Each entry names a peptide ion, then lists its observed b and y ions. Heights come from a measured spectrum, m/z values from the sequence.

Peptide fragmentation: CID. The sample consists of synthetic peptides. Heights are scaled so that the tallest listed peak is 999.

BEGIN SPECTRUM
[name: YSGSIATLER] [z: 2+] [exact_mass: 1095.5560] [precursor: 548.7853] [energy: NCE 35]
mass/charge I(rel)      Ion
-----------------------------------
175.119     30          y1
251.103     180         b2
304.162     90          y2
308.124     10          b3
395.156     110         b4
417.246     140         y3
423.738     10          y8^2
467.254     10          y9^2
508.240     250         b5
518.293     390         y4
579.277     80          b6
589.330     999         y5
680.325     20          b7
702.414     310         y6
789.446     100         y7
793.409     40          b8
846.468     729         y8
922.452     20          b9
933.500     140         y9
END SPECTRUM

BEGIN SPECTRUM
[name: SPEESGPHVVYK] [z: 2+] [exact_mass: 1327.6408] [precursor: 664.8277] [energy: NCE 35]
mass/charge I(rel)      Ion
-----------------------------------
310.176     452         y2
314.135     226         b3
371.716     36          y6^2
400.227     24          y7^2
409.245     595         y3
411.175     48          b8^2
443.177     357         b4
460.709     83          b9^2
508.313     392         y4
510.243     119         b10^2
530.209     297         b5
572.785     523         y10^2
587.231     214         b6
591.775     143         b11^2
621.312     963         y11^2
645.372     214         y5
684.284     36          b7
742.425     452         y6
799.446     761         y7
821.342     226         b8
886.478     999         y8
920.411     797         b9
1015.521    523         y9
1019.479    749         b10
1144.563    238         y10
1182.543    404         b11
END SPECTRUM

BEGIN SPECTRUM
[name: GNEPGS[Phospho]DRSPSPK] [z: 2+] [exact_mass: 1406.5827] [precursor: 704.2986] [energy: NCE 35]
mass/charge I(rel)      Ion
-----------------------------------
244.166     80          y2
301.114     30          b3
331.198     90          y3
428.250     120         y4
505.719     999         y9^2
515.282     80          y5
554.245     849         y10^2
582.719     40          b11^2
618.766     40          y11^2
622.187     40          b6
631.246     40          b12^2
671.383     779         y6
675.788     20          y12^2
737.214     40          b7
786.410     110         y7
893.315     40          b8
953.409     10          y8
980.347     60          b9
1010.430    40          y9
1107.483    30          y10
1164.432    50          b11
END SPECTRUM

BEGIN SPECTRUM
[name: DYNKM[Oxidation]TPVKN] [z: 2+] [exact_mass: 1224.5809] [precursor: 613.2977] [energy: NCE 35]
mass/charge I(rel)      Ion
-----------------------------------
261.156     224         y2
279.098     102         b2
360.224     20          y3
393.140     61          b3
417.231     61          y7^2
433.689     41          b7^2
457.277     408         y4
474.253     408         y8^2
483.223     61          b8^2
521.235     102         b4
547.271     387         b9^2
555.784     795         y9^2
558.325     163         y5
668.271     82          b5
705.360     326         y6
769.319     449         b6
833.455     224         y7
866.371     41          b7
947.498     469         y8
965.440     999         b8
1093.535    102         b9
END SPECTRUM

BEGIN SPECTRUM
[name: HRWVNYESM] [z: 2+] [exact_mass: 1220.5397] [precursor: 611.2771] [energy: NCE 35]
mass/charge I(rel)      Ion
-----------------------------------
237.090     110         y2
294.167     110         b2
347.183     50          b5^2
366.133     20          y3
428.714     160         b6^2
480.247     60          b3
493.236     639         b7^2
529.196     80          y4
536.752     999         b8^2
542.748     50          y8^2
579.315     739         b4
643.239     40          y5
693.358     180         b5
742.308     20          y6
856.421     170         b6
928.387     60          y7
985.464     250         b7
1072.496    20          b8
1084.488    30          y8
END SPECTRUM

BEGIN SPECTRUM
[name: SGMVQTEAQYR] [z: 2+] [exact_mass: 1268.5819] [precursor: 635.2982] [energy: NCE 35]
mass/charge I(rel)      Ion
-----------------------------------
276.101     280         b3
338.182     290         y2
375.170     330         b4
448.217     40          y7^2
466.241     240         y3
497.751     220         y8^2
503.228     240         b5
537.278     500         y4
563.271     100         y9^2
591.782     30          y10^2
604.276     190         b6
666.321     390         y5
733.319     180         b7
767.368     929         y6
804.356     100         b8
895.427     999         y7
932.414     180         b9
994.495     240         y8
1095.478    100         b10
END SPECTRUM

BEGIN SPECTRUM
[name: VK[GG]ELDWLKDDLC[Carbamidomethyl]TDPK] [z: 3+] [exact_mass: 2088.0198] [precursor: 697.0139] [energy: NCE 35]
mass/charge I(rel)      Ion
-----------------------------------
244.166     659         y2
342.214     80          b2
359.193     30          y3
424.695     10          y7^2
443.227     10          b6^2
460.240     20          y4
471.256     80          b3
499.769     10          b7^2
546.255     90          y9^2
563.816     10          b8^2
584.340     70          b4
602.798     30          y10^2
620.271     60          y5
621.330     40          b9^2
678.843     190         b10^2
699.367     20          b5
733.355     80          y6
735.385     90          b11^2
753.351     50          y12^2
809.893     140         y13^2
815.401     210         b12^2
848.382     240         y7
865.925     110         b13^2
874.414     440         y14^2
885.446     130         b6
923.438     999         b14^2
963.409     240         y8
971.964     20          b15^2
995.483     110         y15^2
998.531     200         b7
1091.504    70          y9
1126.625    20          b8
1356.679    30          b10
1469.763    60          b11
1505.694    70          y12
END SPECTRUM

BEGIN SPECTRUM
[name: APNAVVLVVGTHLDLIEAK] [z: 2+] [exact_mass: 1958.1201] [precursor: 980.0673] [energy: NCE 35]
mass/charge I(rel)      Ion
-----------------------------------
283.140     38          b3
347.193     64          y3
354.177     64          b4
453.246     128         b5
460.277     64          y4
548.803     26          y10^2
552.314     192         b6
573.361     115         y5
579.835     26          b12^2
647.872     26          y12^2
665.398     269         b7
688.388     77          y6
693.891     90          b14^2
750.433     90          b15^2
753.948     51          y14^2
764.466     333         b8
801.472     128         y7
803.482     51          y15^2
806.975     26          b16^2
839.001     64          y16^2
863.535     230         b9
871.496     90          b17^2
896.022     128         y17^2
907.015     64          b18^2
920.556     230         b10
938.531     205         y8
944.549     77          y18^2
1021.604    64          b11
1039.578    256         y9
1096.600    999         y10
1158.663    51          b12
1195.668    653         y11
1271.747    128         b13
1294.737    384         y12
1386.774    141         b14
1407.821    359         y13
1499.858    77          b15
1506.889    243         y14
1605.957    26          y15
1612.942    269         b16
1741.985    77          b17
1791.037    26          y17
1813.022    26          b18
END SPECTRUM

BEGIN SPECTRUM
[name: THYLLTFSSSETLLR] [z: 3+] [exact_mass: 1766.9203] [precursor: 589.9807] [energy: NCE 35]
mass/charge I(rel)      Ion
-----------------------------------
175.119     83          y1
288.203     416         y2
359.708     83          y6^2
401.287     333         y3
402.177     83          b3
403.224     166         y7^2
438.734     333         b7^2
446.740     250         y8^2
482.250     666         b8^2
502.335     916         y4
515.261     83          b4
520.275     333         y9^2
525.766     166         b9^2
569.282     333         b10^2
570.798     333         y10^2
627.340     83          y11^2
628.345     250         b5
631.377     749         y5
633.804     333         b11^2
684.328     416         b12^2
718.409     999         y6
729.393     333         b6
740.870     500         b13^2
797.412     500         b14^2
805.441     500         y7
876.461     250         b7
892.473     333         y8
963.493     166         b8
END SPECTRUM

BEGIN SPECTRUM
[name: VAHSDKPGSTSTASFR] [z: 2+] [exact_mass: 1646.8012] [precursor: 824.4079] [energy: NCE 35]
mass/charge I(rel)      Ion
-----------------------------------
308.172     60          b3
322.187     30          y2
395.204     60          b4
409.219     20          y3
510.231     240         b5
620.302     80          b13^2
638.326     200         b6
668.336     20          y6
670.826     30          y13^2
735.378     10          b7
739.355     250         y14^2
769.384     30          y7
774.874     40          y15^2
792.400     30          b8
856.416     30          y8
913.437     70          y9
980.480     10          b10
1010.490    999         y10
1138.585    280         y11
1239.596    10          b13
1253.612    80          y12
1340.644    110         y13
END SPECTRUM

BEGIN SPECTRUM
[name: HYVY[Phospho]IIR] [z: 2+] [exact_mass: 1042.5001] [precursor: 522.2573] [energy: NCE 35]
mass/charge I(rel)      Ion
-----------------------------------
175.119     80          y1
288.203     20          y2
301.130     500         b2
322.117     10          b4^2
378.659     20          b5^2
400.198     60          b3
401.287     30          y3
453.728     110         y6^2
643.228     20          b4
644.317     250         y4
743.385     999         y5
756.312     50          b5
869.396     130         b6
906.448     539         y6
END SPECTRUM

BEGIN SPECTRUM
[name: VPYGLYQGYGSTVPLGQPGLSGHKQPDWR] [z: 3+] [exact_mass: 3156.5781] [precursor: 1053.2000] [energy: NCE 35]
mass/charge I(rel)      Ion
-----------------------------------
360.192     12          b3
361.198     475         y2
417.213     25          b4
476.225     25          y3
512.260     12          y8^2
530.297     75          b5
555.776     25          y9^2
573.278     175         y4
612.318     25          y10^2
640.828     25          y11^2
689.355     437         y12^2
693.361     100         b6
701.337     100         y5
753.384     37          y13^2
781.895     50          y14^2
821.419     137         b7
829.432     87          y6
838.437     37          y15^2
878.441     175         b8
886.963     999         y16^2
936.497     150         y17^2
966.490     75          y7
987.021     175         y18^2
1023.512    175         y8
1030.537    150         y19^2
1041.504    125         b9
1059.048    37          y20^2
1098.526    25          b10
1110.544    75          y9
1140.580    125         y21^2
1169.090    562         y22^2
1185.557    37          b11
1223.628    50          y10
1229.132    50          b24^2
1233.120    225         y23^2
1280.649    50          y11
1286.605    50          b12
1293.161    237         b25^2
1314.651    500         y24^2
1341.687    25          b26^2
1371.193    100         y25^2
1377.702    237         y12
1385.674    237         b13
1399.704    999         y26^2
1481.236    162         y27^2
1482.726    250         b14
1505.761    12          y13
1529.762    12          y28^2
1562.782    25          y14
1595.810    12          b15
1652.832    12          b16
1772.919    62          y16
1780.891    87          b17
END SPECTRUM

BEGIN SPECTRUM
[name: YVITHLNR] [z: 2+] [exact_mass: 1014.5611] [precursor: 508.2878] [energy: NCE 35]
mass/charge I(rel)      Ion
-----------------------------------
175.119     30          y1
263.139     440         b2
270.156     190         y4^2
289.162     110         y2
320.680     130         y5^2
364.211     10          b6^2
376.223     70          b3
377.222     889         y6^2
402.246     230         y3
426.756     170         y7^2
477.271     80          b4
539.305     450         y4
614.330     60          b5
640.353     869         y5
727.414     80          b6
753.437     999         y6
841.457     30          b7
852.505     30          y7
END SPECTRUM